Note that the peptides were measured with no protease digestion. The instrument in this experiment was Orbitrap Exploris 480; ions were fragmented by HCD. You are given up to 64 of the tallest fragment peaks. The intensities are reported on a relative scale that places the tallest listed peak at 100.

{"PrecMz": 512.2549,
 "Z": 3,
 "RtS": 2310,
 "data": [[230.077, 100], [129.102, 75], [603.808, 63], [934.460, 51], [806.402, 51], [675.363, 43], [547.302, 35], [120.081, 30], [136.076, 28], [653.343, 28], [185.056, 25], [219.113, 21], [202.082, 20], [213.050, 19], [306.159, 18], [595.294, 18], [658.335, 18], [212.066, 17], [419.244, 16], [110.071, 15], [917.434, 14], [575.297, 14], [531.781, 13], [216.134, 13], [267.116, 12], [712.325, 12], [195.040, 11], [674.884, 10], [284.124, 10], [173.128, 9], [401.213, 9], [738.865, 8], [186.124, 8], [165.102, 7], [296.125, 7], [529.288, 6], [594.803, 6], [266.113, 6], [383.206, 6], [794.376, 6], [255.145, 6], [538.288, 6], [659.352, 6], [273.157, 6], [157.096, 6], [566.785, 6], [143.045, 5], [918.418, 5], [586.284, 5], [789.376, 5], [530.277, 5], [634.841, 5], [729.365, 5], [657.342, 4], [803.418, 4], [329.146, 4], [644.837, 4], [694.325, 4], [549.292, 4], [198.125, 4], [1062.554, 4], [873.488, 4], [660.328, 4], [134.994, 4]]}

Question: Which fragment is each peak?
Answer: 306.159 (y(2) +RM) | 419.244 (y(3) +I) | 547.302 (y(4) +Q) | 675.363 (y(5) +Q) | 806.402 (y(6) +M) | 934.460 (y(7) +Q) | 1062.554 (y(8) +K) | 531.781 (y(8)++) | 575.297 (y(9)++ +S) | 603.808 (y(10)++ +G) | 653.343 (y(11)++ +V) | 230.077 (b(2) +DN) | 329.146 (b(3) +V) | 529.288 (y(4)-H2O) | 530.277 (y(4)-NH3) | 658.335 (y(5)-NH3) | 789.376 (y(6)-NH3) | 917.434 (y(7)-NH3) | 566.785 (y(9)-NH3++) | 594.803 (y(10)-H2O++) | 595.294 (y(10)-NH3++) | 212.066 (b(2)-H2O) | 213.050 (b(2)-NH3) | 712.325 (b(7)-NH3) | 202.082 (a(2)) | 129.102 (int. VG-CO) | 157.096 (int. VG) | 198.125 (int. SK-H2O) | 216.134 (int. SK) | 255.145 (int. GSK-H2O) | 273.157 (int. GSK) | 401.213 (int. GSKQ)

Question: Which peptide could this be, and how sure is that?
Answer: DNVGSKQMQQIRM - 0.99

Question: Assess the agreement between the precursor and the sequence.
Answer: The mass error is +2.4 ppm, as the calculated m/z is 512.2537.

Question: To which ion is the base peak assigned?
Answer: Peak m/z 230.077 -> b(2): the first 2 residues (DN), charge 1+.